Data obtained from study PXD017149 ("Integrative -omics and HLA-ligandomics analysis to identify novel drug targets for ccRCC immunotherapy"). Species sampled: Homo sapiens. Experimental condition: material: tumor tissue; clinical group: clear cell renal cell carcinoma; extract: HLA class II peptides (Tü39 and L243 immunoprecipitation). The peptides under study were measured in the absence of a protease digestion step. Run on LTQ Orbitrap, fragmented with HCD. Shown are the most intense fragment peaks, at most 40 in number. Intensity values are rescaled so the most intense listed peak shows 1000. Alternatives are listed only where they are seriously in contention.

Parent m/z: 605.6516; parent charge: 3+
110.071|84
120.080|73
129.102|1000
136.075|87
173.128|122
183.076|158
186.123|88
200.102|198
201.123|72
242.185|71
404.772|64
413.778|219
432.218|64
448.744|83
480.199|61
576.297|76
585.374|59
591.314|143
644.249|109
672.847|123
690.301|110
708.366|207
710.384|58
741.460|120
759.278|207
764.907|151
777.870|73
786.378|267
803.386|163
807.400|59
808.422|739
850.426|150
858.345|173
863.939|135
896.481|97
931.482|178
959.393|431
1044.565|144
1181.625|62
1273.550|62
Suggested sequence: AQSIAYHLKIEEQRE
Posterior probability: 99%
Not ruled out: none in contention
Chemical formula: C79H127N23O26 | Calculated monoisotopic mass: 1813.9323 Da | Mass error: +0.4 ppm | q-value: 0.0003 | Protein match: SPARC-like protein 1 (SPARCL1, Q14515) | Position in protein: 374-388 | Organism: Homo sapiens
Identified fragments:
110.07  immonium H
136.08  immonium Y
173.13  internal-SI-CO
183.08  b2-NH3
200.10  b2
201.12  internal-SI
242.19  internal-LK
432.22  y3
591.31  y9++
672.85  y10++
690.30  y5
708.37  y11++
764.91  y12++
803.39  y6
808.42  y13++
863.94  y14-NH3++
931.48  y7
1044.57  y8
1181.63  y9